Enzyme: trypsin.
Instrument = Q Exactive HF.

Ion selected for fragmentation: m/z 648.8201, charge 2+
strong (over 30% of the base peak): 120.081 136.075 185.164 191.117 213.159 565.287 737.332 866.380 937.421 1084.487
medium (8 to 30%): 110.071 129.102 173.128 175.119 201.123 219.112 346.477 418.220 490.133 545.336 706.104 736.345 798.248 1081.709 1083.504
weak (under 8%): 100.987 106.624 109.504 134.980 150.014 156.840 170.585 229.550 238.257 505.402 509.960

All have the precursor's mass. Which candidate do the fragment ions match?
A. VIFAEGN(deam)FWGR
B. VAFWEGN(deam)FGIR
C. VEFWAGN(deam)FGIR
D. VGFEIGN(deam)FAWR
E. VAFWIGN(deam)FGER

VIFAEGN(deam)FWGR, labeled A. b and y ions with a match: 8 for A, 1 for B, 1 for C, 1 for D and 1 for E.

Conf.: firm
Peak assignments: 120.081: immonium F; 175.119: y_1; 185.164: a_2; 191.117: internal FA-CO; 213.159: b_2; 219.112: internal FA; 418.220: y_3; 565.287: y_4; 737.332: y_6; 866.380: y_7; 937.421: y_8; 1084.487: y_9